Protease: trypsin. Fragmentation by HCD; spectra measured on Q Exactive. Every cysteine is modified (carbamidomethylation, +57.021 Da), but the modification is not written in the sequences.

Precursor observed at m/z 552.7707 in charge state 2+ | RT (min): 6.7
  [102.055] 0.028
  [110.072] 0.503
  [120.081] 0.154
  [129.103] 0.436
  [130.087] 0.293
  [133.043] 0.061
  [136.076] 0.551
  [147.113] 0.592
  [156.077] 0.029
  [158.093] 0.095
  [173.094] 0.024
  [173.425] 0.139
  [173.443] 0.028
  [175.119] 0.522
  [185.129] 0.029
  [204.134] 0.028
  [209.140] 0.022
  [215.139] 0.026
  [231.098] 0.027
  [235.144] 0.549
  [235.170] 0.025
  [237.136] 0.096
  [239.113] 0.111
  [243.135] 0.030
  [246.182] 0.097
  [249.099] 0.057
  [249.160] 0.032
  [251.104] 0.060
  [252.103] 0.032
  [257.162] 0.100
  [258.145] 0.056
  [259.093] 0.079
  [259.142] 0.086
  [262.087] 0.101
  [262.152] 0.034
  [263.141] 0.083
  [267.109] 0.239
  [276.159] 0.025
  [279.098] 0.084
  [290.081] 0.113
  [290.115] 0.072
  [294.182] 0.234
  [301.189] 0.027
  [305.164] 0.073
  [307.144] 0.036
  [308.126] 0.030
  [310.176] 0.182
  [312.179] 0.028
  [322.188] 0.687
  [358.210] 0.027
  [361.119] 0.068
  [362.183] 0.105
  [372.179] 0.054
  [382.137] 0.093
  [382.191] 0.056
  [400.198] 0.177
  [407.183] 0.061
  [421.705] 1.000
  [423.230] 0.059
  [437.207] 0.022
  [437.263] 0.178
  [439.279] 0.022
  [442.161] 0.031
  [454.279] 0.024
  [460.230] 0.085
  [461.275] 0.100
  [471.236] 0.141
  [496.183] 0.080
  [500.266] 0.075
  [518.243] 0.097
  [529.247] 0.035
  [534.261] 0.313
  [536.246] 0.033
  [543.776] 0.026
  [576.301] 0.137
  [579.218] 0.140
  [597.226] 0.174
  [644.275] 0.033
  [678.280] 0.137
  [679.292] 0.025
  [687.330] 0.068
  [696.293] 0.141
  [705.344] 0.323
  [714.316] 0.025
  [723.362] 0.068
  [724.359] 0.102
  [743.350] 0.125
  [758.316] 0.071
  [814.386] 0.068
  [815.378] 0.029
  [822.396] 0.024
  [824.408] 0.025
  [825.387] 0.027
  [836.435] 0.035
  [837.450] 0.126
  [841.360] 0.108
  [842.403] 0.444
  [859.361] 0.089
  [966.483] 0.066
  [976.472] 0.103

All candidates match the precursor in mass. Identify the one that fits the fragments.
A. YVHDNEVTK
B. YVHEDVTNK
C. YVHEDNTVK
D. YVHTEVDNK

C, which is YVHEDNTVK. Number of matched b and y ions: 8 for A, 12 for B, 14 for C and 7 for D.

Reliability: confident
Annotated peaks:
- imm(E), 102.055
- imm(H), 110.072
- y1-H2O, 129.103
- y1-NH3, 130.087
- imm(Y), 136.076
- y1, 147.113
- int(VH-CO), 209.140
- a2, 235.144
- int(VH), 237.136
- int(HE-CO), 239.113
- y2, 246.182
- int(HE-H2O), 249.099
- b2, 263.141
- int(HE), 267.109
- int(HED), 382.137
- b3-H2O, 382.191
- b3, 400.198
- y7 2+, 421.705
- y4, 461.275
- y8 2+, 471.236
- int(HEDN), 496.183
- b4, 529.247
- y5, 576.301
- b5, 644.275
- y6-H2O, 687.330
- y6, 705.344
- b6, 758.316
- y7-NH3, 825.387
- b7-H2O, 841.360
- y7, 842.403
- b7, 859.361